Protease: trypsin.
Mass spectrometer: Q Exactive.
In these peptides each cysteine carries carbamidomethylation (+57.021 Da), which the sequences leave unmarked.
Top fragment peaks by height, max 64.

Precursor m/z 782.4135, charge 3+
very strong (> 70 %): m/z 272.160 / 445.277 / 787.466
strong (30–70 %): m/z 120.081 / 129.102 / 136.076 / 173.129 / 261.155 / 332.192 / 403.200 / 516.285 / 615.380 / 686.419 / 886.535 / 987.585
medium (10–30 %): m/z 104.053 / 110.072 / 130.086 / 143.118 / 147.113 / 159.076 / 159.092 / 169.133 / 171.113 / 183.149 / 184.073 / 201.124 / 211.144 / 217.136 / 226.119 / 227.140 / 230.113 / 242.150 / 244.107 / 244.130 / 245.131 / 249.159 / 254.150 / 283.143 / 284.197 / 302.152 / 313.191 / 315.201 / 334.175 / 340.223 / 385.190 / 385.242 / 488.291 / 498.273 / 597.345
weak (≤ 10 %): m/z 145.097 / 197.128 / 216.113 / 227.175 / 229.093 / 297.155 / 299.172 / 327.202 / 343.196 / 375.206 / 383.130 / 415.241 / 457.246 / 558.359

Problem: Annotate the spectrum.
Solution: 104.053 Imm-M, 129.102 y(1)-H2O, 130.086 y(1)-NH3, 143.118 GL-CO internal, 147.113 y(1), 159.076 b(2), 159.092 Imm-W, 171.113 GL internal, 173.129 TV-CO internal, 201.124 TV internal, 216.113 GW-CO internal, 217.136 LM-CO internal, 227.175 IL internal, 229.093 NN internal, 230.113 TAG internal, 242.150 AGI internal, 244.107 GW internal, 244.130 y(2)-NH3, 245.131 LM internal, 254.150 b(3)-H2O, 261.155 y(2), 272.160 b(3), 284.197 GIL internal, 299.172 LAN internal, 302.152 GLM internal, 332.192 y(3), 343.196 TAGI internal, 375.206 a(4), 385.190 b(4)-H2O, 403.200 b(4), 445.277 y(4), 488.291 a(5), 498.273 b(5)-H2O, 516.285 b(5), 558.359 y(5), 597.345 b(6)-H2O, 615.380 y(6), 686.419 y(7), 787.466 y(8), 886.535 y(9), 987.585 y(10)

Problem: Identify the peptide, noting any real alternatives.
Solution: {"TGLMLVGWGGNNGTTVTAGILANK": "confident"}

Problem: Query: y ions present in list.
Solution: y1, y2, y3, y4, y5, y6, y7, y8, y9 and y10.

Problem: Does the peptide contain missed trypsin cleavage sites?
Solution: None present.

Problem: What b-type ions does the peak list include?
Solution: b2, b3, b4 and b5.